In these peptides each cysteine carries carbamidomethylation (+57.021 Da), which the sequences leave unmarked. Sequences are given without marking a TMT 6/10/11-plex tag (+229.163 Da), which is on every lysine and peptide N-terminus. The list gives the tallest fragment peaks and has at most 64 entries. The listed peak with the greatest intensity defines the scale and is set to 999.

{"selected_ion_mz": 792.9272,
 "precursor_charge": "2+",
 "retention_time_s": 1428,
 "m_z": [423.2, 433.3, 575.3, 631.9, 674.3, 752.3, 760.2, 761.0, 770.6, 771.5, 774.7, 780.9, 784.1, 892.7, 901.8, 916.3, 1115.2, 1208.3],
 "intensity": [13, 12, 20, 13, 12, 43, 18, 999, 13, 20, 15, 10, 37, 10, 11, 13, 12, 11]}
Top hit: M(ox)YENQQLGK
Reliability: 90%
Formula: C63[13C]8H115N15[15N]2O21S
Error: +1.0 ppm
Bond coverage: 0 of 8
Protein match: Unconventional myosin-IXb (MYO9B, Q13459)
Position in protein: 202-210
Species: Homo sapiens
Measured neutral mass: 1583.840 Da
Order not shown by the fragments: M1-K9
Assignments:
mz,ion
784.1,precursor-H2O²⁺

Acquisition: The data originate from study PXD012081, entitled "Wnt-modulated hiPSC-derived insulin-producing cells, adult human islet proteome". The biological material was derived from Homo sapiens. Sample details: run type: fraction series; material: hiPSC-derived pancreatic endocrine cells and adult pancreatic islets (mixed in TMT pool); extract: basic pH reversed-phase peptide fraction. Cleavage enzyme: trypsin. MS/MS on Orbitrap Fusion, fragmentation by CID. Expect fragment mass errors of up to 0.5 m/z.